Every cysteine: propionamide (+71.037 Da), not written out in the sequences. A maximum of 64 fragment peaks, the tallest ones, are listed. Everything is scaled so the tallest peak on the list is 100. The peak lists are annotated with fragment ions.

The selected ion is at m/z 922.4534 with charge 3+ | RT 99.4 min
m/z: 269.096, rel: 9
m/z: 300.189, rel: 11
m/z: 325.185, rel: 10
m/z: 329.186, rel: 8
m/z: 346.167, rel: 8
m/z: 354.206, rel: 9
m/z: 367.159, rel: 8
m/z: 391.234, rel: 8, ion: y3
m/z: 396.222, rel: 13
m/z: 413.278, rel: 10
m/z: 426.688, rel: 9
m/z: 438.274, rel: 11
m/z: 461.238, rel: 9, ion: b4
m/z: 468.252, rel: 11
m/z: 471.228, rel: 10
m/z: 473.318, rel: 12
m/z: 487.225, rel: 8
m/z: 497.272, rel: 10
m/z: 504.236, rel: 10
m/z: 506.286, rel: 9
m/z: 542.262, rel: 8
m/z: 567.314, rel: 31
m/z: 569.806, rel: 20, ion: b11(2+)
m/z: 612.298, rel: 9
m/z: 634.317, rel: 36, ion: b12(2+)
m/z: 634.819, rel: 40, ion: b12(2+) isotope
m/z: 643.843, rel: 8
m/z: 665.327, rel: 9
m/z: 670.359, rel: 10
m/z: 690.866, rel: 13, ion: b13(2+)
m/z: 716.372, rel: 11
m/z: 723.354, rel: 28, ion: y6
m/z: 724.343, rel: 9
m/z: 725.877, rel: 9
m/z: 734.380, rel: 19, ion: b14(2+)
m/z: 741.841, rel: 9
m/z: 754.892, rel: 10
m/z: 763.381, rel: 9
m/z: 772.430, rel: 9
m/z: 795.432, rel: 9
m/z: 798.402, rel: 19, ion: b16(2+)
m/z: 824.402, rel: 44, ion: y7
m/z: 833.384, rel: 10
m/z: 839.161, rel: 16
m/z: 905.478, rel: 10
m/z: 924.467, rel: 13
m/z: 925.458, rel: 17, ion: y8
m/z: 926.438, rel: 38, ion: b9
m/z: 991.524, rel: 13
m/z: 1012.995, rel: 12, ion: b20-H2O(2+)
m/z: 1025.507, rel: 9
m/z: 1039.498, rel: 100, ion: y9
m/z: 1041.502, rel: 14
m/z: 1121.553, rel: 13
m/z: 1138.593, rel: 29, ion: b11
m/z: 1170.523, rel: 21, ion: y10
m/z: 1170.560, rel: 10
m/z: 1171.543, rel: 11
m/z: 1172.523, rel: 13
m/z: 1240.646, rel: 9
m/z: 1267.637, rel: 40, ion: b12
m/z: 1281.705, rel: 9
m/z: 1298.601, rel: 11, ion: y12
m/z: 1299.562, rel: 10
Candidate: FEALAAHDALVELSGAMNTTACSLMK (0.90)
Modified residues: only the fixed ones; Chemical formula: C118H193N31O39S3; Calculated mass: 2764.3234 Da; Intensity explained: 51%; Bond coverage: 12 of 25; Neutral mass: 2764.338 Da; Order not shown by the fragments: F1-L4, A5-A9, L10-V11, G15-A16, A21-S23, L24-K26

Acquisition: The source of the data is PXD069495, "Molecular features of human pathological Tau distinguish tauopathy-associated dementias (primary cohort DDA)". The biological material was derived from Homo sapiens. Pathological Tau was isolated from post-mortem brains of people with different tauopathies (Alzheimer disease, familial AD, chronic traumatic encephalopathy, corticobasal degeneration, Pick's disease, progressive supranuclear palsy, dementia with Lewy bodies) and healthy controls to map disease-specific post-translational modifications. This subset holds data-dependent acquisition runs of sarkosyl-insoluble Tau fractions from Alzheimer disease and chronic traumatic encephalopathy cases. The sample: material: cerebral cortex; clinical group: chronic traumatic encephalopathy; extract: sarkosyl-insoluble fraction. The protein sample was treated with trypsin for digestion. Instrument = timsTOF Pro.